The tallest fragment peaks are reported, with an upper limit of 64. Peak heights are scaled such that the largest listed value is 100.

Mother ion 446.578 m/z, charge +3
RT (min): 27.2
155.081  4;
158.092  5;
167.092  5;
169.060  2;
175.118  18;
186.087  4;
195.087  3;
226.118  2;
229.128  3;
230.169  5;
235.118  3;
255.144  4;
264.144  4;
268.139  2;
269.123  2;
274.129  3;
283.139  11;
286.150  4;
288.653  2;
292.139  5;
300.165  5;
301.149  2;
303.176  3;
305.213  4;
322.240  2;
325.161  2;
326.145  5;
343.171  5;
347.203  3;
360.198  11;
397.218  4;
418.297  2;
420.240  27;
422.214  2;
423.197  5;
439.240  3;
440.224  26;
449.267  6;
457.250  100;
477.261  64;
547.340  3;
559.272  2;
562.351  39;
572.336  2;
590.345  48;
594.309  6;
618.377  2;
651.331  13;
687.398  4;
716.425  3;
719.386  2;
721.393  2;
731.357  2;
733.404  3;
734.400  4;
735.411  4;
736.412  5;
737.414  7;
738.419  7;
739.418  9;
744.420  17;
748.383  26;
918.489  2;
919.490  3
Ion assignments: 175.118 y1, 303.176 y2, 360.198 y3, 457.250 y4, 229.128 y4++, 594.309 y5, 651.331 y6, 748.383 y7, 918.489 y9, 420.240 b1, 477.261 b2, 590.345 b3, 687.398 b4, 744.420 b5, 158.092 y1-NH3, 286.150 y2-NH3, 343.171 y3-NH3, 439.240 y4-H2O, 440.224 y4-NH3, 731.357 y7-NH3, 572.336 b3-H2O, 449.267 a2, 562.351 a3, 716.425 a5, 155.081 internal PG, 167.092 internal GH-CO, 186.087 internal GQ, 195.087 internal GH, 235.118 internal HP, 283.139 internal PGQ, 292.139 internal PGH, 305.213 intact tag
Ranked matches: {"(tmtpro)-DGLPGHPGQR": "secure, 99%"}
Elemental formula: C51[13C]7H93N17[15N]2O17 | Measured neutral mass: 1336.712 Da | Stretches of unproven order: none

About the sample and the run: The sample comes from Homo sapiens. The sample: strain: IMR-90; material: lung fibroblast culture supernatant (secretome); method: TMT multiplexed, Orbitrap Fusion Lumos; extract: tryptic peptides. Enzymatic digestion was performed using trypsin.